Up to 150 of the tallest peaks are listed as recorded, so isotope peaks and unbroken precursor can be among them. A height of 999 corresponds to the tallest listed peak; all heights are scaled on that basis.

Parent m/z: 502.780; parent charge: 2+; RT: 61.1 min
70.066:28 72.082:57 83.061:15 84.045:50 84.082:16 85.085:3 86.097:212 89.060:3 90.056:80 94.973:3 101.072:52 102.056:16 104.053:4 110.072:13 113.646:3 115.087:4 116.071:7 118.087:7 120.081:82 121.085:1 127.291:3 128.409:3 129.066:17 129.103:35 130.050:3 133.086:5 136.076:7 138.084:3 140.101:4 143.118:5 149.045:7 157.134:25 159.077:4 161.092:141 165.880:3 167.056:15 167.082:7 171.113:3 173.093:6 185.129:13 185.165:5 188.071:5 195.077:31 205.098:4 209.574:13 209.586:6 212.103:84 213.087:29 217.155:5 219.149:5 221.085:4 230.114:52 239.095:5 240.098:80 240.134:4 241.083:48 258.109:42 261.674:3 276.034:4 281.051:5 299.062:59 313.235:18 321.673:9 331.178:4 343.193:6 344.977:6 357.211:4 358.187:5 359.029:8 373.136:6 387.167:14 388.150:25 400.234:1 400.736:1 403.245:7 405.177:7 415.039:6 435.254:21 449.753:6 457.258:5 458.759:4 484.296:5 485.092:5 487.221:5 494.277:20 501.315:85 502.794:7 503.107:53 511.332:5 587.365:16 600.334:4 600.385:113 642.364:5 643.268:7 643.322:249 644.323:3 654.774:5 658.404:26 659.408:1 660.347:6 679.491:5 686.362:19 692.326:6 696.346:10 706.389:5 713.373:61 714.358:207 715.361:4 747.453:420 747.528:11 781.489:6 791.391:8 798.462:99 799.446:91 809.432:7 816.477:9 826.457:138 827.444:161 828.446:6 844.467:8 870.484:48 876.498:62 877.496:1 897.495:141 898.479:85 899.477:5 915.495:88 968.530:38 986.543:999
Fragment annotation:
747.453: y7
643.322: b5-NH3
86.097: imm L/I
714.358: b6-NH3
827.444: b7-NH3
897.495: b8-H2O
161.092: y2
826.457: b7-H2O
600.385: y6
898.479: b8-NH3
120.081: imm F
90.056: y1
240.098: b2-H2O
876.498: y8
713.373: b6-H2O
72.082: imm V
230.114: a2
101.072: a1
84.045: imm E-H2O
241.083: b2-NH3
258.109: b2
157.134: int AL-CO
388.150: b3-NH3
102.056: imm E
387.167: b3-H2O
185.129: int AL
816.477: a7
321.673: b5-H2O++
844.467: b7
405.177: b3
403.245: int FVR
660.347: b5
828.446: b7-NH3 isotope
487.221: b4-NH3
899.477: b8-NH3 isotope
715.361: b6-NH3 isotope
644.323: b5-NH3 isotope
121.085: imm F isotope
877.496: y8 isotope
Leading candidate: QEFVRALAA
ID confidence: very strong
Mods: none
Monoisotopic mass: 1003.5451 Da
Matched intensity: 54%
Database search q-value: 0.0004
Protein: Small ribosomal subunit protein eS19 (RPS19, P39019)
Organism: Homo sapiens
Residues the ladder does not order: V4-R5, A6-L7

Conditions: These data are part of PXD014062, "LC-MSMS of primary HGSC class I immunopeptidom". Sampled organism(s): Homo sapiens. Sample conditions: material: ovarian tumor tissue; clinical group: high-grade serous ovarian carcinoma; extract: MHC class I immunoprecipitated peptides (W6/32). Peptides analyzed as is, no protease digest. The instrument was Q Exactive HF.